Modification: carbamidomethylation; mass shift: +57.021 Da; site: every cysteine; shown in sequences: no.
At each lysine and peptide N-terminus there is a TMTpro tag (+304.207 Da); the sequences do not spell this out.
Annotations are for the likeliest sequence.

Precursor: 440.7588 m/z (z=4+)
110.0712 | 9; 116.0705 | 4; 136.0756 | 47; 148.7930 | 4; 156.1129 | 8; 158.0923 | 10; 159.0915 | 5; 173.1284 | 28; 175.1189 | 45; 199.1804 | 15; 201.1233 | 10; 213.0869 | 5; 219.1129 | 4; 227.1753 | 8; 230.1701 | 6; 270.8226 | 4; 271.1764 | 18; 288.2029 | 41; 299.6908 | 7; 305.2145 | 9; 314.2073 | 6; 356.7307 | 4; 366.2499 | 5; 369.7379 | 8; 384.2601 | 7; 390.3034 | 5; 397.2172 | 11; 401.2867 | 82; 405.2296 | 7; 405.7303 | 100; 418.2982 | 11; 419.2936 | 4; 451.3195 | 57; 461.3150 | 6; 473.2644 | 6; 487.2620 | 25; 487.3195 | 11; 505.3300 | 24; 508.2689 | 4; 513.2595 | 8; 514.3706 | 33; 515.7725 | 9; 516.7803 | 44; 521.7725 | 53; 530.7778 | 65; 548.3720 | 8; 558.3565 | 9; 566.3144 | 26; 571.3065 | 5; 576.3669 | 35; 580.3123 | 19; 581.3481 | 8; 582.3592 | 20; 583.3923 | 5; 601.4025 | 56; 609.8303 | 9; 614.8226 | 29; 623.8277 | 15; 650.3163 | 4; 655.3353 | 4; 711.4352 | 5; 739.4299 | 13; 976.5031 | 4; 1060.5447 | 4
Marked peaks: 405.7303 is b4++, 401.2867 is y3, 530.7778 is b6++, 601.4025 is y5, 521.7725 is b6-H2O++, 136.0756 is Y immonium, 175.1189 is y1, 288.2029 is y2, 514.3706 is y4, 614.8226 is b8-H2O++, 173.1284 is int. SL-CO, 487.2620 is b5++, 580.3123 is b7++, 271.1764 is y2-NH3, 199.1804 is int. LL-CO, 623.8277 is b8++, 397.2172 is b4-NH3++, 201.1233 is int. SL, 158.0923 is y1-NH3, 305.2145 is intact tag, 110.0712 is H immonium, 227.1753 is int. LL, 581.3481 is b2-NH3, 384.2601 is y3-NH3, 299.6908 is b2++, 461.3150 is b1, 314.2073 is int. SLL, 571.3065 is b7-H2O++, 213.0869 is int. PD, 583.3923 is y5-H2O, 270.8226 is b4+++, 1060.5447 is b6
Sequence: RHPDYSVSLLLR
Certainty: 99%
PTMs: only the fixed ones | Precursor error: -0.3 ppm | Cleavages seen: 10 of 11 | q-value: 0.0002 | Protein: Albumin (Alb, P07724) | Residues: 361-372 | Precursor neutral mass: 1759.006 Da | Residues whose order the peaks leave open: P3-D4

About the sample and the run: The material is from Mus musculus. Mouse liver proteins digested with trypsin, peptides labelled with TMTpro 16-plex, pooled 1:1 across channels, C18 SPE; Orbitrap Eclipse LC-MS with hrMS2, SPS-MS3 or RTS-MS3 acquisition, with or without FAIMS. Sample conditions: material: liver; mixed channels: liver from 8 mouse strains (129S1/SvImJ, A/J, C57BL/6J, CAST/EiJ, NOD/ShiLtJ, NZO/HlLtJ, PWK/PhJ, WSB/EiJ). Enzymatic digestion was performed using trypsin. Instrument: Orbitrap Eclipse; fragmentation: HCD.